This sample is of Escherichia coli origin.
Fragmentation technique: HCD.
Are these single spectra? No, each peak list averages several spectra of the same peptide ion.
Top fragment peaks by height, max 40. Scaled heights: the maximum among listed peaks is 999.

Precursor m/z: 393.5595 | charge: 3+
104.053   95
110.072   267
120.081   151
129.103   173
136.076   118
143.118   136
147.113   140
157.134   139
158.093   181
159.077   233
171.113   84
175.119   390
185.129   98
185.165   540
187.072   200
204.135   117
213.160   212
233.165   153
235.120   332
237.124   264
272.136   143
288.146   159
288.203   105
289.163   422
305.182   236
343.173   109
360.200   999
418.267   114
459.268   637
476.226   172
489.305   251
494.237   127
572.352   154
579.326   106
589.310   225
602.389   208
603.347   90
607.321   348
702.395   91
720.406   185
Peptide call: HPASTLLVAGGR (confidence 99%)
Modified residues: none | Molecular formula: C51H87N17O15 | Intensity explained: 70% | Backbone bonds with an ion: 7 of 11
Fragment ions:
y1: 175.12
y3: 289.16
y4: 360.20
y5: 459.27
y6: 572.35
b2: 235.12
b5: 494.24
b6: 607.32
b7: 720.41
y1-17: 158.09
y3-17: 272.14
y4-17: 343.17
b3-18: 288.15
b5-18: 476.23
b6-18: 589.31
b7-18: 702.40
a6: 579.33
internal VA-28: 143.12
internal AS: 159.08
internal VA: 171.11
internal LV-28: 185.17
internal LV: 213.16
immonium H: 110.07